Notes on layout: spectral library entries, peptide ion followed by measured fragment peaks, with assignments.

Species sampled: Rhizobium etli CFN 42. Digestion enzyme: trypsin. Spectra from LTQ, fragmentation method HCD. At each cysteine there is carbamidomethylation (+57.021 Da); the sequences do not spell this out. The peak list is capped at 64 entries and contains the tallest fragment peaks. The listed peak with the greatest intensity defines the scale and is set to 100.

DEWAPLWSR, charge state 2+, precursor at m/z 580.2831
110.072/9
120.082/18
129.111/66
130.066/7
136.077/10
143.119/6
159.093/53 "immonium W"
171.114/4
175.120/20 "y1"
178.261/17
181.062/5
183.150/5
185.166/5
191.119/9
196.062/4
199.182/6
201.125/4
213.088/6
217.083/18 "a2"
230.061/4
230.130/6 "int(WA-CO)"
245.078/17 "b2"
258.056/4
258.125/4 "int(WA)"
259.076/16
262.153/4 "y2"
271.186/4
277.086/7
285.165/5
286.105/4
289.160/5
312.180/5
329.689/15 "y5^2"
360.124/11
384.711/5
411.136/5
431.158/16 "b3"
448.236/5 "y3"
502.195/8 "b4"
526.162/6
547.335/4
547.790/5
571.277/7 "precursor-H2O^2"
608.812/6
626.337/4
658.370/100 "y5"
681.382/11
699.328/7
704.399/4
718.353/4
729.408/42 "y6"
731.458/6
768.415/29
773.433/8
859.517/11
886.503/8
902.517/4
915.487/23 "y7"
927.526/4
932.534/7
938.520/7
946.558/5
986.506/5
1003.531/14
Probability: 99%

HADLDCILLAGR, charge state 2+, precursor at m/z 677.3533
110.072/53 "immonium H"
120.082/6
129.111/19
175.120/15 "y1"
178.260/11
178.270/5
181.109/24 "a2"
200.140/17
209.104/68 "b2"
211.109/5
228.135/23
232.142/8 "y2"
246.158/9
287.217/6
303.179/14 "y3"
306.121/11 "b3-H2O"
324.132/18 "b3"
342.179/5
404.279/5
416.264/11 "y4"
437.216/8 "b4"
506.285/6
520.621/5
529.349/9 "y5"
552.244/11 "b5"
571.330/23
601.344/11
631.396/6
632.397/6
639.665/17
640.000/5
642.433/6 "y6"
668.349/18 "precursor-H2O^2"
707.349/8
714.429/12
739.478/6
741.429/6
759.455/8
760.457/8
802.464/26 "y7"
806.417/6
825.358/6 "b7"
843.474/9
852.562/9
877.455/7
891.363/15
891.497/6
892.500/9
893.933/13
914.510/6
917.492/27 "y8"
919.430/6
938.446/10 "b8"
951.630/7
992.482/10
1011.563/55
1030.577/33 "y9"
1051.530/5 "b9"
1066.504/21
1124.757/5
1125.607/14
1139.551/10
1145.604/100 "y10"
1216.641/73 "y11"
Probability: 99%

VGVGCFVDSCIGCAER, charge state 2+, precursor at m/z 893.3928
110.071/4
120.081/4 "immonium F"
129.111/20
157.098/6 "b2"
175.120/24 "y1"
178.261/35
178.271/5
214.156/6
218.060/10 "int(GC)"
245.206/8
273.200/6
274.120/6
299.172/5
304.163/4 "y2"
308.107/4 "int(CF)"
317.129/7 "int(VGC)"
330.215/4
365.129/11 "int(GCF)"
367.235/7
373.188/5
374.152/7 "int(GVGC)"
375.200/6 "y3"
395.230/5
464.198/5 "int(VGCF)"
497.284/6
521.220/5
535.234/5 "y4"
592.252/31 "y5"
592.295/4 "a6"
620.289/9 "b6"
705.338/9 "y6"
758.409/4
770.417/5
770.918/14
778.435/4
778.937/10
865.367/15 "y7"
878.492/5
878.975/8
879.480/10
884.490/10
884.934/8
906.415/4
919.476/11
920.483/11
952.401/55 "y8"
1018.483/12
1034.521/5
1035.518/6
1067.428/100 "y9"
1133.510/16
1166.496/61 "y10"
1196.581/6
1197.584/11
1262.554/17
1285.691/6
1297.662/8
1313.567/50 "y11"
1375.639/20
1473.597/12 "y12"
1512.853/5
1515.817/6
1530.620/26 "y13"
1545.745/12
Probability: 99%

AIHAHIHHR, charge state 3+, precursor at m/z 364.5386
110.072/100 "immonium H"
131.082/4
136.088/5
156.078/3
156.594/3 "y2^2"
157.134/63 "a2"
158.093/5 "y1-NH3"
159.077/3
164.083/4
166.062/9
175.120/57 "y1"
178.267/3
181.109/30 "int(HA-CO)"
185.130/4 "b2"
192.078/7
209.104/70 "int(HA)"
223.157/14 "int(IH-CO)"
225.123/23 "y3^2"
234.125/4
247.131/3 "int(HH-CO)"
251.152/15 "int(IH)"
252.145/5
258.100/3
275.127/8 "int(HH)"
277.142/3
281.666/5 "y4^2"
284.660/6
294.169/5 "y2-H2O"
295.153/10 "y2-NH3"
303.165/27 "y7^3"
304.179/8 "b3-H2O"
307.674/3
312.180/44 "y2"
322.189/21 "b3"
328.153/35
346.164/12 "int(HAH)"
350.195/13 "y5^2"
370.200/6
383.217/3
384.220/3
385.714/20 "y6^2"
388.212/4 "int(HIH)"
393.227/8 "b4"
416.207/3
431.254/7
432.213/9 "y3-NH3"
436.725/3
445.239/4
449.239/59 "y3"
454.244/21 "y7^2"
459.250/10 "b8^2"
485.304/4
487.244/4
502.291/8 "a5"
530.286/6 "b5"
545.297/3 "y4-NH3"
562.324/45 "y4"
568.311/3
568.346/3
596.306/7
682.357/4 "y5-NH3"
699.383/53 "y5"
753.392/3 "y6-NH3"
770.421/28 "y6"
Probability: 99%

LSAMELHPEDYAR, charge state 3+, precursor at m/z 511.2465
110.072/12 "immonium H"
120.081/3
125.108/3
129.111/35
136.076/4 "immonium Y"
146.138/5
155.119/3
173.129/21 "a2"
175.091/3 "int(AM-CO)"
175.120/11 "y1"
178.266/9
183.114/7 "b2-H2O"
201.124/15 "b2"
203.086/3 "int(AM)"
217.175/23
233.129/9
245.170/21
251.151/7 "int(LH)"
254.151/5 "b3-H2O"
261.091/5 "int(ME)"
261.124/3
270.110/5
322.189/6
332.129/7 "int(AME)"
344.239/10
375.676/4 "y6^2"
380.195/3 "int(ELH)"
409.221/12 "y3"
419.161/7 "int(SAME)"
434.250/4
444.206/17 "y7^2"
462.755/3
482.273/5
494.227/5
500.747/6 "y8^2"
524.249/4 "y4"
532.247/4 "b5"
549.317/9
554.278/7
556.264/4 "y9-H2O^2"
565.270/7 "y9^2"
582.272/8
588.312/14
624.346/6
630.790/15 "y10^2"
641.311/5
653.292/3 "y5"
666.308/24 "y11^2"
669.305/10
678.360/25
693.380/4
700.821/4 "y12-H2O^2"
709.825/39 "y12^2"
714.817/3
750.345/100 "y6"
761.438/16
777.429/55
794.383/4
806.463/5
848.466/29
887.404/30 "y7"
924.501/9
1000.490/9 "y8"
1129.530/6 "y9"
Probability: 99%